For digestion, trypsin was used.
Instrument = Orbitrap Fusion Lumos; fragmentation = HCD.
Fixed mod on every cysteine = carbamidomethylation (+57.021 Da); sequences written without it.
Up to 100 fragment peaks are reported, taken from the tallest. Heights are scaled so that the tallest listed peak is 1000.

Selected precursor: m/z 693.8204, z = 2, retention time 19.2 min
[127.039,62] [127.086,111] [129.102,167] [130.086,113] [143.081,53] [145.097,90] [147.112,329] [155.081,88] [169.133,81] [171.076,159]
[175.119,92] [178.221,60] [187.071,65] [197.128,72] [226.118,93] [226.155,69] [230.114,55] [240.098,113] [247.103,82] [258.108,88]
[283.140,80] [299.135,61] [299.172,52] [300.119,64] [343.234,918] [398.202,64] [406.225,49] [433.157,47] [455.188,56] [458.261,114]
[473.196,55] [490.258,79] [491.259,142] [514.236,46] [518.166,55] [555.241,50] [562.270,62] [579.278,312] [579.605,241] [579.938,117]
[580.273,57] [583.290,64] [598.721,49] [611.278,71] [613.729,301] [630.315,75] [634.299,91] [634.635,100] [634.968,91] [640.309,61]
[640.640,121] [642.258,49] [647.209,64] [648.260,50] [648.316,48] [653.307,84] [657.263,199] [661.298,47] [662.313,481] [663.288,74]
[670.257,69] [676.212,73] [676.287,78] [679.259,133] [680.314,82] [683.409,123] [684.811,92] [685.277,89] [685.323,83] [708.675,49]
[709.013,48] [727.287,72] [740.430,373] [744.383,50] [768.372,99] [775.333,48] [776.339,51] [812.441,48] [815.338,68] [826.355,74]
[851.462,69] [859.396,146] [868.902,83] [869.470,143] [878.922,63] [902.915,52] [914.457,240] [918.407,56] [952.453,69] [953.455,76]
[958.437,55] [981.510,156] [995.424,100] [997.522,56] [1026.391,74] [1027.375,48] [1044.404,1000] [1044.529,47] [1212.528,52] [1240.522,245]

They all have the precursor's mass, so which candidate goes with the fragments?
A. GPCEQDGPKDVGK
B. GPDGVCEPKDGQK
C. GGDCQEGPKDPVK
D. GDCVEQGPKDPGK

(C)
Matched fragment ions of the b and y series: 3 for A, 3 for B, 12 for C and 2 for D.

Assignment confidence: confident
What each peak is: 1044.40 is b10, 343.23 is y3, 740.43 is y7, 147.11 is y1, 579.28 is y10(2+), 1240.52 is b12, 129.10 is y1-H2O, 869.47 is y8, 683.41 is y6, 458.26 is y4, 130.09 is y1-NH3, 684.81 is p-H2O(2+), 1026.39 is b10-H2O, 851.46 is y8-H2O, 647.21 is b6, 398.20 is internal GPKD, 997.52 is y9, 518.17 is b5, 1212.53 is a12, 1027.38 is b10-NH3